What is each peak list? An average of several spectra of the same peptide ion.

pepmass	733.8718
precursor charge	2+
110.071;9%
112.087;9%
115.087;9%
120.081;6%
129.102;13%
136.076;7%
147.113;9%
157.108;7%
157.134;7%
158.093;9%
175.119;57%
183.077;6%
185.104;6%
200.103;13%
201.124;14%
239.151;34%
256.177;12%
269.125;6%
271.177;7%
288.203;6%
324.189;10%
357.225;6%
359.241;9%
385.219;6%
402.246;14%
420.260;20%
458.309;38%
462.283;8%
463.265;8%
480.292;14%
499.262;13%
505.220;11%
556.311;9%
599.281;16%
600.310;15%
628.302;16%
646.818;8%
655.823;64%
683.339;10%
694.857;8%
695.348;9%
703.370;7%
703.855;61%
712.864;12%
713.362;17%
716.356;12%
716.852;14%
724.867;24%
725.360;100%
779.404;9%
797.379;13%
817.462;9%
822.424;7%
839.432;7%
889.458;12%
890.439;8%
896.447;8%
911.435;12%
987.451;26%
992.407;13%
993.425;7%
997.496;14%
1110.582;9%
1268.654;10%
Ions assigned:
m/z 175.12: y1
m/z 288.20: y2
m/z 359.24: y3
m/z 458.31: y4
m/z 839.43: y7
m/z 256.18: b2
m/z 385.22: b3
m/z 499.26: b4
m/z 628.30: b5
m/z 725.36: b6
m/z 505.22: b8 2+
m/z 646.82: b11 2+
m/z 157.11: y1-H2O
m/z 158.09: y1-NH3
m/z 271.18: y2-NH3
m/z 822.42: y7-NH3
m/z 239.15: b2-NH3
m/z 992.41: b8-NH3
m/z 357.23: a3
m/z 600.31: a5
m/z 724.87: prec-H2O 2+
m/z 112.09: imm. R-NH3
m/z 120.08: imm. F
m/z 993.43: b8-NH3 13C
Peptide call: VRENEPFDVALR plus a sodium ion in place of a proton (+21.982 Da), site not determined
Estimated probability: 99%
Source protein: Small ribosomal subunit protein bS21 (rpsU, P68679); Protein positions: 6-17

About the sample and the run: Biological source: Escherichia coli. Fragmentation | HCD.